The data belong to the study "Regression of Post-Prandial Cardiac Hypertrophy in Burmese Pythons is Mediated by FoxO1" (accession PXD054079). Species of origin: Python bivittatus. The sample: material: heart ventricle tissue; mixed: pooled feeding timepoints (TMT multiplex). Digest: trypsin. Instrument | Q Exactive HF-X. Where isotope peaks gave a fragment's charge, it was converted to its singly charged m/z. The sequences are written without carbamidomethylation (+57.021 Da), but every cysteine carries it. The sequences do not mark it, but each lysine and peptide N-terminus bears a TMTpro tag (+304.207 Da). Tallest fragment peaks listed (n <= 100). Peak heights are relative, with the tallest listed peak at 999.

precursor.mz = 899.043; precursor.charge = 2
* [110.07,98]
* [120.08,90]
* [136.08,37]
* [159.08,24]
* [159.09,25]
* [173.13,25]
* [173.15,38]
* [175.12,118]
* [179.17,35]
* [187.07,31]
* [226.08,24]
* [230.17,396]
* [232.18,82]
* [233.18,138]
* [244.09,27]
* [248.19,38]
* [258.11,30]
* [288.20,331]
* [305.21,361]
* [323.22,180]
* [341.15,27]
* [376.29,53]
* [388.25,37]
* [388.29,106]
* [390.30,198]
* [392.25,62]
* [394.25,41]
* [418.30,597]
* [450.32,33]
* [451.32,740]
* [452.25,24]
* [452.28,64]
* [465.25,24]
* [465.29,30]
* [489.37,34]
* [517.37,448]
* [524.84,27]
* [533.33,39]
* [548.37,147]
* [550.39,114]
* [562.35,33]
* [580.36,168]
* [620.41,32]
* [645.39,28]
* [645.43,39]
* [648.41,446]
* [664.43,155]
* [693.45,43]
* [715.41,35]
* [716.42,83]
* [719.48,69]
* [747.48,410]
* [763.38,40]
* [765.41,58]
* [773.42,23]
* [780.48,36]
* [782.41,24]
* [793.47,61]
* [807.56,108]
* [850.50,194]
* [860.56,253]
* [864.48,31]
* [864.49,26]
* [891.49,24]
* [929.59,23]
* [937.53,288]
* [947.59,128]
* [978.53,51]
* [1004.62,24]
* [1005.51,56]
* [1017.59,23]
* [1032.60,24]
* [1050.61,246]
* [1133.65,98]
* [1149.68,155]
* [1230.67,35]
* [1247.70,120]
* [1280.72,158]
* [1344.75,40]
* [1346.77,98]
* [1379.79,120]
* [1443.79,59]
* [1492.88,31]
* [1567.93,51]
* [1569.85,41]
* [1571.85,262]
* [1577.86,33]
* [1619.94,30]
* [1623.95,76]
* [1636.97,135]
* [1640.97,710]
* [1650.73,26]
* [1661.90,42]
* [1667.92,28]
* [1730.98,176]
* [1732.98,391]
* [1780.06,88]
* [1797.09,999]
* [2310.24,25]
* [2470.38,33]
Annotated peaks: [(451.32, "y1 +K"), (550.39, "y2 +V"), (664.43, "y3 +N"), (793.47, "y4 +E"), (850.50, "y5 +G"), (937.53, "y6 +S"), (1050.61, "y7 +L"), (1149.68, "y8 +V"), (1280.72, "y9 +M"), (1379.79, "y10 +V"), (418.30, "b1 +L"), (517.37, "b2 +V"), (648.41, "b3 +M"), (747.48, "b4 +V"), (860.56, "b5 +L"), (947.59, "b6 +S"), (1004.62, "b7 +G"), (1133.65, "b8 +E"), (1247.70, "b9 +N"), (1346.77, "b10 +V"), (1032.60, "y7-H2O"), (929.59, "b6-H2O"), (1230.67, "b9-NH3"), (390.30, "a1"), (489.37, "a2"), (620.41, "a3"), (719.48, "a4"), (159.08, "GE-CO internal"), (187.07, "GE internal"), (226.08, "EN-H2O internal"), (244.09, "EN internal"), (305.21, "cleaved tag")]
Proposed peptides:
- LVMVLSGENVK, probability 99%
Modifications: only the fixed ones | Chemical formula: C68[13C]14H143N15[15N]4O22S | Cleavages seen: 10 of 10 | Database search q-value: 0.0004 | Observed mass: 1796.071 Da | Residues whose order the peaks leave open: none